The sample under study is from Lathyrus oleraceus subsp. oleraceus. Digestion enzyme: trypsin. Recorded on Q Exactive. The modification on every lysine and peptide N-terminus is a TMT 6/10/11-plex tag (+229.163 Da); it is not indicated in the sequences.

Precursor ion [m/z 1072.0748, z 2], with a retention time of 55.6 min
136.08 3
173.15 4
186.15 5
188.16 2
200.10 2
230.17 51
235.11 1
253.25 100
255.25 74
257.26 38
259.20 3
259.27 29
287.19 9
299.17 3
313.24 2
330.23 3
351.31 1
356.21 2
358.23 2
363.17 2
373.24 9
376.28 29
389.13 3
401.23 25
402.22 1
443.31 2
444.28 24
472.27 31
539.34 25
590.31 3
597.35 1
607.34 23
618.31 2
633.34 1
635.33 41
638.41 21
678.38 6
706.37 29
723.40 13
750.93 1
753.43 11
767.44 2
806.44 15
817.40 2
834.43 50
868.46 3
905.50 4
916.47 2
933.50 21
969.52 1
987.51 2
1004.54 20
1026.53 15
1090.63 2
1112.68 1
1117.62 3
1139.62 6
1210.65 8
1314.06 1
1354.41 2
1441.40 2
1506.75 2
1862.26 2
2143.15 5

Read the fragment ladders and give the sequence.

A precursor at m/z 1072.0748 with charge 2+ means a neutral mass of 2142.135 Da.

The y-ion series, read from the C-terminus, with a start of 19.018 (water plus a proton):
y1 376.28: +357.26 = K(+229.16)
y2 539.34: +163.06 = Y
y3 638.41: +99.07 = V
y4 753.43: +115.02 = D
y5 868.46: +115.03 = D
y7 1026.53: +158.07 = possibly A + S, or G + T (order not shown)
y8 1139.62: +113.09 = L/I
y9 1210.65: +71.03 = A
From the last y ion to the whole peptide (MH+): 932.49 = an unresolved gap

The b ions, taken from the N-terminus, build up from a proton (1.007):
b1 287.19: +286.18 = G with the terminal +229.16
b2 401.23: +114.04 = N
b3 472.27: +71.04 = A
b4 635.33: +163.06 = Y
b5 706.37: +71.04 = A
b6 834.43: +128.06 = Q
b7 933.50: +99.07 = V
b8 1004.54: +71.04 = A
b9 1117.62: +113.08 = L/I

From these steps alone: GNAYAQVAL<158.07>DDVYK. L is written for L/I.

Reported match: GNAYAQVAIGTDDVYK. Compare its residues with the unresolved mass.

GT accounts for the 158.07 gap (calc. 158.069).
The whole peptide comes to 2142.136 Da, against 2142.135 measured.

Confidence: 0.99
Assignments: Y immonium (136.08), int. AQ (200.10), whole tag (230.17), int. AY (235.11), a1 (259.20), b1 (287.19), int. AQV (299.17), int. YAQ (363.17), a2 (373.24), y1 (376.28), int. GTDD (389.13), b2 (401.23), a3 (444.28), b3 (472.27), y2 (539.34), a4 (607.34), b4-NH3 (618.31), b4 (635.33), y3 (638.41), a5 (678.38), b5 (706.37), y4 (753.43), a6 (806.44), b6-NH3 (817.40), b6 (834.43), y5 (868.46), a7 (905.50), b7-NH3 (916.47), b7 (933.50), b8-NH3 (987.51), b8 (1004.54), y7 (1026.53), b9 (1117.62), y8 (1139.62), y9 (1210.65), precursor (2143.15)